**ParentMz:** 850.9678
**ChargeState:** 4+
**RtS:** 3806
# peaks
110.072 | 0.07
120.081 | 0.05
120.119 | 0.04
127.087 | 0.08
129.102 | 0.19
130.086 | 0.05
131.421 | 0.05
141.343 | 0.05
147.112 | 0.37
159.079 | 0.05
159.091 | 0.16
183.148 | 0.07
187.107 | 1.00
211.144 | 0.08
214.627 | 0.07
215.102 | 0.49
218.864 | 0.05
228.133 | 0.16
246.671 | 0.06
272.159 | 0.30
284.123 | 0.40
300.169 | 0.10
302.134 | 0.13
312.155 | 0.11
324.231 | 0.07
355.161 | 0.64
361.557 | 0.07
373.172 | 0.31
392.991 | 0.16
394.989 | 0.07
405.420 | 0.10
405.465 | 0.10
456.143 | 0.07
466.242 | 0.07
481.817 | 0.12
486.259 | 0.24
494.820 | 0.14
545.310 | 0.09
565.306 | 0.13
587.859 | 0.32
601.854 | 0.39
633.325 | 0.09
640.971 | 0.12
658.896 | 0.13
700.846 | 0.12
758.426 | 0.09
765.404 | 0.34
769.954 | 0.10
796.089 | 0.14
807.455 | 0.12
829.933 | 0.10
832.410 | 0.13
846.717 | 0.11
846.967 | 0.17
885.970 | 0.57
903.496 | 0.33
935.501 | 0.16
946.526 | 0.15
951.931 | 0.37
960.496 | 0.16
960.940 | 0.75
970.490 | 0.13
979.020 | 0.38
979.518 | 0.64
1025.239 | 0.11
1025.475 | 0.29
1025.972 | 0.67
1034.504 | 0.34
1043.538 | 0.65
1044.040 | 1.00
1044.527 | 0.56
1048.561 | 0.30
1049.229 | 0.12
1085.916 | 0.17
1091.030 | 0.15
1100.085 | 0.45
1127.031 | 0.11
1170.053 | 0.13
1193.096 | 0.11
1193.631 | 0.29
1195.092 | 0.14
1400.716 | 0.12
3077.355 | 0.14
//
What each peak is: y1 +K 147.112, y11 1400.716, y11++ 700.846, y14++ +IEK 885.970, y15++ +V 935.501, y16++ +S 979.020, y17++ +E 1043.538, y18++ +I 1100.085, y22+++ 903.496, b2 +LN 228.133, b4 +TH 466.242, b5 +V 565.306, b10++ 601.854, y1-H2O 129.102, y1-NH3 130.086, y16-NH3++ 970.490, b3-NH3 312.155, b14-NH3++ 807.455, parent-NH3++++ 846.717, imm. H 110.072, imm. W 159.091, parent-NH3++++ M+1 846.967, y16++ M+1 979.518, y17++ M+1 1044.040
Match: LNTHVKPLIWIESVIEKHSHSRIEYMIK
ID confidence: fairly high, 90%
Mods: none; Elemental formula: C156H250N42O41S; Protein: AP-1 complex subunit mu-1 (AP1M1, Q9BXS5); Position in protein: 269-296; Protein's organism: Homo sapiens; Residues whose order the peaks leave open: L1-N2, T3-H4, P7-W10, I15-K17, H18-I27

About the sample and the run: Biological source: Homo sapiens. Proteins were proteolysed with trypsin. Fragmentation was done with HCD.